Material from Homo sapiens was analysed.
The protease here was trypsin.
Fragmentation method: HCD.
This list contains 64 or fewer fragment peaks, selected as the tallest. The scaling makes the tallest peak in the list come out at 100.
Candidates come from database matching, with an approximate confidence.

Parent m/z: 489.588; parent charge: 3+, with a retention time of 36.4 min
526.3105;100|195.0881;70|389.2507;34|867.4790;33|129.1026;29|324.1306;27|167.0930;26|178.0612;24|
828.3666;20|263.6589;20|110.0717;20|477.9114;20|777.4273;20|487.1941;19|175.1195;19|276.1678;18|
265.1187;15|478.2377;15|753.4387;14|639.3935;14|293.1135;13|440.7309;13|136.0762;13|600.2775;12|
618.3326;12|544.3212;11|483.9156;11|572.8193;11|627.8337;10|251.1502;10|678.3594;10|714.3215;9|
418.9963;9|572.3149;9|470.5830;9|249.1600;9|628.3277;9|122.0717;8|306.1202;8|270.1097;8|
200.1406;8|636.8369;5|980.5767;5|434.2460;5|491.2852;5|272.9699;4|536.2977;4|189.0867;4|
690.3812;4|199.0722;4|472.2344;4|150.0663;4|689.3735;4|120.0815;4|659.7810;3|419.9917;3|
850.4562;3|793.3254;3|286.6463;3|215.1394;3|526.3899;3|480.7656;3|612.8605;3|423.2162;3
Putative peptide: GHEYINNIHLTR, 99%
Calculated monoisotopic mass: 1465.7426 Da; Species: Homo sapiens; Precursor neutral mass: 1465.742 Da; Order not fixed by the main ion series: none
Peak identities: {"110.0717": "imm H", "136.0762": "imm Y", "167.0930": "a2", "175.1195": "y1", "195.0881": "b2", "215.1394": "int(LT)", "251.1502": "int(IH)", "263.6589": "y4 2+", "265.1187": "int(EY-CO)", "276.1678": "y2", "293.1135": "int(EY)", "306.1202": "b3-H2O", "324.1306": "b3", "389.2507": "y3", "434.2460": "y7 2+", "470.5830": "y11 3+", "483.9156": "precursor-NH3 3+", "487.1941": "b4", "526.3105": "y4", "572.3149": "y9 2+", "572.8193": "y9 2+ M+1", "600.2775": "b5", "627.8337": "y10-H2O 2+", "628.3277": "y10-NH3 2+", "636.8369": "y10 2+", "639.3935": "y5", "714.3215": "b6", "753.4387": "y6", "828.3666": "b7", "850.4562": "y7-NH3", "867.4790": "y7"}